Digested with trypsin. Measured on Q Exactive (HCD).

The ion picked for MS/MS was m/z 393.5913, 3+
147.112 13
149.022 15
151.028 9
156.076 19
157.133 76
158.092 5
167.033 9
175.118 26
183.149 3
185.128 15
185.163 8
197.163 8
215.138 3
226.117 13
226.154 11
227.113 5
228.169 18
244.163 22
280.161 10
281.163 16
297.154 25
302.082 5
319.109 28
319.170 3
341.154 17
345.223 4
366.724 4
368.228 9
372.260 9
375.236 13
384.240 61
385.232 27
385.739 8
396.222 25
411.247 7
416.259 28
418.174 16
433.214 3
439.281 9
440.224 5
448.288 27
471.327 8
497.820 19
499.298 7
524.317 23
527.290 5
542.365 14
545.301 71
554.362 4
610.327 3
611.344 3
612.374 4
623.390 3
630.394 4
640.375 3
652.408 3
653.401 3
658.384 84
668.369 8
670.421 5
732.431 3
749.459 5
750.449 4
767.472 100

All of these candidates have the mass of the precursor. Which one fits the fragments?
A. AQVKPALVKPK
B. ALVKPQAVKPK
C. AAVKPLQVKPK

Selected: B, ALVKPQAVKPK.

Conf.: secure, 99%
Fragment annotation:
147.112	y1
157.133	a2
185.128	b2
226.154	y2-H2O
244.163	y2
297.154	int(PQA)
372.260	y3
384.240	y7²⁺
396.222	int(PQAV)
448.288	y8²⁺
471.327	y4
497.820	y9²⁺
524.317	int(PQAVK)
542.365	y5
554.362	y10²⁺
653.401	y6-NH3
670.421	y6
750.449	y7-NH3
767.472	y7